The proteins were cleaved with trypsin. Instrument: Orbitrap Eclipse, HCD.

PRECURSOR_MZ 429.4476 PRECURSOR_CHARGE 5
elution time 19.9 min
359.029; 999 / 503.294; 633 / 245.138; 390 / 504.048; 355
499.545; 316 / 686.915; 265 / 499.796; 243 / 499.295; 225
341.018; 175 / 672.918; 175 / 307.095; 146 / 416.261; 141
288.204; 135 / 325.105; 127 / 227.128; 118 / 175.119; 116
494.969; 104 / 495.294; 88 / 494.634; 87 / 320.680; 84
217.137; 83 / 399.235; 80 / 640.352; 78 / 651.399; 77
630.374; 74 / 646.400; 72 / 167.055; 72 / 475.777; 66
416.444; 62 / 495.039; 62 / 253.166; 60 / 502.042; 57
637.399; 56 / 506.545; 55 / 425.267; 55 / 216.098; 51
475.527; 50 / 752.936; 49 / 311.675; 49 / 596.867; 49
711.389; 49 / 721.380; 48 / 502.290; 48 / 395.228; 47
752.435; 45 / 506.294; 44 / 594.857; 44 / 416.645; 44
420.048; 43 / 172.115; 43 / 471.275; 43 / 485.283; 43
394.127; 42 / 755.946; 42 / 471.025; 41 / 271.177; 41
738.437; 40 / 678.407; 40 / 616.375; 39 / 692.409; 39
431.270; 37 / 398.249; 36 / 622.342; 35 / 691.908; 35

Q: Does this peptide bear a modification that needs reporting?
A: Yes, specifically carbamidomethylation on C5.

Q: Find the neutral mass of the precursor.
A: The expression (m/z − 1.00728) × 5 evaluates to 2142.202 Da.

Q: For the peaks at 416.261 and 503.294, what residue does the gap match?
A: The step is 87.033; serine (S) has residue mass 87.032 and matches it.

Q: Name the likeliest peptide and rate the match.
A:
* MLRYC[Carbamidomethyl]KVIRVIAHSQIR - 99%

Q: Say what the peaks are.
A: 175.119 is y1; 217.137 is a2; 271.177 is y2-17; 288.204 is y2; 311.675 is y5-18(2+); 320.680 is y5(2+); 398.249 is y10(3+); 399.235 is y3-17; 416.261 is y3; 431.270 is y11(3+); 485.283 is y4-18; 503.294 is y4; 596.867 is y10(2+); 622.342 is y5-18; 637.399 is y11-18(2+); 640.352 is y5; 646.400 is y11(2+); 711.389 is y6; 752.435 is b12(2+); 752.936 is b12(2+)+i

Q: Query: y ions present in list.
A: y1, y2, y3, y4, y5, y6, y10 and y11.

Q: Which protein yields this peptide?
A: Large ribosomal subunit protein uL3 (RpL3, O16797), residues 153 to 169; it is shared, with other genes numbering 2.